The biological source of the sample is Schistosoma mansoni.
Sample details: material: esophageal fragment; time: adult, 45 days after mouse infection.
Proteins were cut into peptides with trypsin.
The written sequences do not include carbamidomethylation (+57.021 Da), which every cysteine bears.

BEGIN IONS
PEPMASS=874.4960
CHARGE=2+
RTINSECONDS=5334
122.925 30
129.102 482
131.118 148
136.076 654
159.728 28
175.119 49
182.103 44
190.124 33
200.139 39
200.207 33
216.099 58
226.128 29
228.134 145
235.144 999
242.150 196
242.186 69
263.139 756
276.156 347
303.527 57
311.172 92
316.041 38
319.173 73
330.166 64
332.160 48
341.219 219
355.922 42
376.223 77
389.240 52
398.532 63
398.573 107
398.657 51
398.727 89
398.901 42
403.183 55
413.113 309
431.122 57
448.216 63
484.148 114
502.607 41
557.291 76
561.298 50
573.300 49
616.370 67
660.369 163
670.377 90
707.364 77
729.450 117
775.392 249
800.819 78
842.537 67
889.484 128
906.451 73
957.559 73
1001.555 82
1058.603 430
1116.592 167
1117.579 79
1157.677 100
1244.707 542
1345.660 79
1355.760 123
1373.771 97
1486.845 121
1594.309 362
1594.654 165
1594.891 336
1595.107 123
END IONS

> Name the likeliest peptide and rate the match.
YVLQSVTDILNILKE
Reliability: 0.99

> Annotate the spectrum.
136.076 (immonium Y), 200.139 (int LN-CO), 216.099 (int QS), 228.134 (int LN), 235.144 (a2), 242.150 (int LQ), 242.186 (int LK), 263.139 (b2), 276.156 (y2), 330.166 (int TDI), 341.219 (int VLQ), 376.223 (b3), 389.240 (y3), 403.183 (int SVTD), 573.300 (b5-H2O), 616.370 (y5), 729.450 (y6), 842.537 (y7), 906.451 (b8), 957.559 (y8), 1058.603 (y9), 1157.677 (y10), 1244.707 (y11)

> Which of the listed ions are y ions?
y2, y3, y5, y6, y7, y8, y9, y10 and y11.

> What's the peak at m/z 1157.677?
m/z 1157.677, ion y10, the last 10 residues (VTDILNILKE), charge 1+.

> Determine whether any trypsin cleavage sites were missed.
Number missed: 1, directly after K14.